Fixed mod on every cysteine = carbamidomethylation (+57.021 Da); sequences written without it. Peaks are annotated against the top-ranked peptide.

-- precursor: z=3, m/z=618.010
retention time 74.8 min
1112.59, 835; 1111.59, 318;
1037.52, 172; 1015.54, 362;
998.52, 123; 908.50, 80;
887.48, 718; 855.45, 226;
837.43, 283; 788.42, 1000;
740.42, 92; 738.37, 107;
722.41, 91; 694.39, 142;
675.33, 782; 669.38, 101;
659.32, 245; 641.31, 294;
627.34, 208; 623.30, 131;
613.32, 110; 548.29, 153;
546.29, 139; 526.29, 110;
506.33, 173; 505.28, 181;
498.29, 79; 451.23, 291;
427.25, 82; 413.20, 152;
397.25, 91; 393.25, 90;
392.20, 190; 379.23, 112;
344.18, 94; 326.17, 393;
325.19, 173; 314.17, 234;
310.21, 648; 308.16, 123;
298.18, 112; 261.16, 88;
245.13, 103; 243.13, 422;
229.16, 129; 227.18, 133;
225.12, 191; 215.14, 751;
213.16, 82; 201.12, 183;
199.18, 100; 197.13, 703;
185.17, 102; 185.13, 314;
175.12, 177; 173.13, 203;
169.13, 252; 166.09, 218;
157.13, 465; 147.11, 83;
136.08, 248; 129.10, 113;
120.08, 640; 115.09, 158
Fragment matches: {"y1 +R": 175.12, "y4 +ELE": 546.29, "y5 +E": 675.33, "y6 +I": 788.42, "y7 +V": 887.48, "y8 +Q": 1015.54, "y9 +P": 1112.59, "b2 +AL": 185.13, "b3 +E": 314.17, "b4 +I": 427.25, "b6 +EL": 669.38, "b7 +A": 740.42, "y8-NH3": 998.52, "y9-NH3(2+)": 548.29, "b7-H2O": 722.41, "a2": 157.13, "int. PQV": 325.19}
Sequence: ALEIELAPQVIEELER - 0.90
Modifications: none
Molecular formula: C82H138N20O28
Calculated mass: 1850.9989 Da
Matched intensity: 37%
Backbone bonds with an ion: 11 of 15
Order not shown by the fragments: A1-L2, E5-L6, E13-E15

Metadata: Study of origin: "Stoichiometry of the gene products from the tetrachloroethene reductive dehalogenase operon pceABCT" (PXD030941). Digestion protease: trypsin. The spectra were recorded on Orbitrap Exploris 480.